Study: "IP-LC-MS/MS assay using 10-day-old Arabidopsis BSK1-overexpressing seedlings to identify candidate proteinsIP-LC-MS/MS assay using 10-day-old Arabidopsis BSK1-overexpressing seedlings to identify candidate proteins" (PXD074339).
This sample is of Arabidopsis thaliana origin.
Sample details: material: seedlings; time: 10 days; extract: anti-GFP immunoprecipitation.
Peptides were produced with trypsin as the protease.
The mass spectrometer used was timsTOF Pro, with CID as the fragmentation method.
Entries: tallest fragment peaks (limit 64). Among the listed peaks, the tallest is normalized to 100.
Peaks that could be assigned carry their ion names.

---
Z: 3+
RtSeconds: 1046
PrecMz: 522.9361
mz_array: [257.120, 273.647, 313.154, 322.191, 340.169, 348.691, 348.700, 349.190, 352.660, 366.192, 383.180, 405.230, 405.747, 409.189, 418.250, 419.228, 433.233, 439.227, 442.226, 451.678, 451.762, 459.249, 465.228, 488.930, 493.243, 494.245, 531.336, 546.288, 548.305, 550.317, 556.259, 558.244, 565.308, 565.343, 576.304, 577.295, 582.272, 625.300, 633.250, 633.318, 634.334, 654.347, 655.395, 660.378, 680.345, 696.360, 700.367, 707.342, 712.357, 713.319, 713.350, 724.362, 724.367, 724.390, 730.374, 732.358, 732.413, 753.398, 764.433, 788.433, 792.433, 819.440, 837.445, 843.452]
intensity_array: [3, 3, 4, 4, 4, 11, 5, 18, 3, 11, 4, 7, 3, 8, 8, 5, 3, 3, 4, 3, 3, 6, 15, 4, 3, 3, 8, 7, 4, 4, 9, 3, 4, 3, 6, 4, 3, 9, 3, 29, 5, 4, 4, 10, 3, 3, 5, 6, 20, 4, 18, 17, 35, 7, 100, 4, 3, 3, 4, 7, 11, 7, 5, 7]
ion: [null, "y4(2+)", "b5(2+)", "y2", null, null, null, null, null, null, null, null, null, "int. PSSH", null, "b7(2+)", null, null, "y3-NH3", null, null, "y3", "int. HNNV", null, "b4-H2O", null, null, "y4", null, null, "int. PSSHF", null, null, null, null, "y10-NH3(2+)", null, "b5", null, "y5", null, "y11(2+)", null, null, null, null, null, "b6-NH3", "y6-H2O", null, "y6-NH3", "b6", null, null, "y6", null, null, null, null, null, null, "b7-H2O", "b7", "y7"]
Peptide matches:
  MKHNNVIPSSHFR - 99%
Formula: C68H107N23O18S
Theoretical neutral mass: 1565.7885 Da
Precursor error: -1.3 ppm
Cleavages seen: 8 of 12
Residues whose order the peaks leave open: M1-K2, H3-N5, F12-R13